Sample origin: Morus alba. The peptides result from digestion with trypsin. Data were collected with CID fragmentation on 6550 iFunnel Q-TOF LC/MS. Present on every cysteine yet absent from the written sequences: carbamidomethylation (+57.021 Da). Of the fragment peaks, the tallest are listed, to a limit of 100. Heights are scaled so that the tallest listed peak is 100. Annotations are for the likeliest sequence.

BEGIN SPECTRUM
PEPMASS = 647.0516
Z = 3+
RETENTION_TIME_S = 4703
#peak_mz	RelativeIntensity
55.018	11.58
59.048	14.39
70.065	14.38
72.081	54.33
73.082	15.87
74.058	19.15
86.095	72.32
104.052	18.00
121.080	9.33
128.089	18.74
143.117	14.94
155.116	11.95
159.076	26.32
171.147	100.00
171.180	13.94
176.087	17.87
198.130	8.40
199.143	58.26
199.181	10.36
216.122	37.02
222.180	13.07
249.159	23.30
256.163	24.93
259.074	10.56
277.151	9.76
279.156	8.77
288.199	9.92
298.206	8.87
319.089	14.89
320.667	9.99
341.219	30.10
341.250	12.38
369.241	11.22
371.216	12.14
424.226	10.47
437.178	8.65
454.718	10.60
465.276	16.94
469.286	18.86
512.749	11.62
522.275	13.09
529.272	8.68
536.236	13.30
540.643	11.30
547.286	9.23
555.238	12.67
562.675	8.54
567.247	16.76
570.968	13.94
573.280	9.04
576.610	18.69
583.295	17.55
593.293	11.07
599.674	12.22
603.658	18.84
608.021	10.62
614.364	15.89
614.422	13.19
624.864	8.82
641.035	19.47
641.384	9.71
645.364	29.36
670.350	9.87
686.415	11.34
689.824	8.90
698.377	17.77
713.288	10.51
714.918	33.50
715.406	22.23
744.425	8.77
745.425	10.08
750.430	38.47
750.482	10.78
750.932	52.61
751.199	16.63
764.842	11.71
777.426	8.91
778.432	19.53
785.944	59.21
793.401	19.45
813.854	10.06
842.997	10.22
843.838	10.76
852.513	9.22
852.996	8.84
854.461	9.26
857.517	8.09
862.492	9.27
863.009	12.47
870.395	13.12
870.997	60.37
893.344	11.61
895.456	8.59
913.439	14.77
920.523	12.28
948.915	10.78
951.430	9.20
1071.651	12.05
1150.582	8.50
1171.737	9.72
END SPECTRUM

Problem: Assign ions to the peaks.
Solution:
* 645.364 = y5
* 744.425 = y6 +V
* 857.517 = y7 +L
* 1071.651 = y9 +TL
* 686.415 = y12 2+ +SNV
* 714.918 = y13 2+ +G
* 750.430 = y14 2+ +A
* 785.944 = y15 2+ +A
* 870.997 = y17 2+ +GL
* 920.523 = y18 2+ +V
* 199.143 = b2 +VV
* 256.163 = b3 +G
* 777.426 = y15-NH3 2+
* 862.492 = y17-NH3 2+
* 171.147 = a2
* 641.035 = parent-H2O 3+
* 641.384 = parent-NH3 3+
* 341.219 = internal VGLA
* 72.081 = immonium V
* 86.095 = immonium L/I
* 750.932 = y14 2+ 13C

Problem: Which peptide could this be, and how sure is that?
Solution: VVGLAAGSNVTLLVDQVKR
How sure: confident